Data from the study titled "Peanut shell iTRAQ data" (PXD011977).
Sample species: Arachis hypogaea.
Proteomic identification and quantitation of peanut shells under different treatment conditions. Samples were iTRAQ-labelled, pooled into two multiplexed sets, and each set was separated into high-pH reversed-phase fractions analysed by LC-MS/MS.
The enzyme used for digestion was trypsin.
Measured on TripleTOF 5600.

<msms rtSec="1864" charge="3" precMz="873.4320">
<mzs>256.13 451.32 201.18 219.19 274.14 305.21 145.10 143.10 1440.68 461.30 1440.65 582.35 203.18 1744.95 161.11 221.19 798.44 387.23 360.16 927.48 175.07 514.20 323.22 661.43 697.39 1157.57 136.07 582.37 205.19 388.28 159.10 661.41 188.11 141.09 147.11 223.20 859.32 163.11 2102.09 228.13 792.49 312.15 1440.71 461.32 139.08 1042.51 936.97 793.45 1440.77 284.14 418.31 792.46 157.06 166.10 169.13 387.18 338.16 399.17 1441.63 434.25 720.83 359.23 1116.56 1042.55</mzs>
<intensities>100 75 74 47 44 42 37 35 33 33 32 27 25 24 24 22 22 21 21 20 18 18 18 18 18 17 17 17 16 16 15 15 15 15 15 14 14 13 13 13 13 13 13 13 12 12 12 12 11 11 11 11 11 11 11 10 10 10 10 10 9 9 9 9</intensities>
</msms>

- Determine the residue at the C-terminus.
  Residue: lysine (K).

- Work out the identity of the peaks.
  451.32	y_1
582.35	y_2
697.39	y_3
798.44	y_4
927.48	y_5
1042.51	y_6
1440.65	y_9
720.83	y_9²⁺
936.97	y_10²⁺
1116.56	y_13²⁺
274.14	b_3
387.23	b_4
157.06	b_2-H2O
256.13	b_3-H2O
359.23	a_4
360.16	int(LMD)
399.17	int(PWD)
514.20	int(PWDD)
792.46	int(MDIK[iTRAQ8plex])
305.21	whole tag

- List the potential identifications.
  SSVLMDIK[iTRAQ8plex]PWDDETDMK[iTRAQ8plex] (prob. 0.99)

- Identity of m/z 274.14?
  Peak m/z 274.14 -> b_3: the first 3 residues (SSV), charge 1+.

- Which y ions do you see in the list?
  y1, y2, y3, y4, y5, y6, y9, y10 and y13.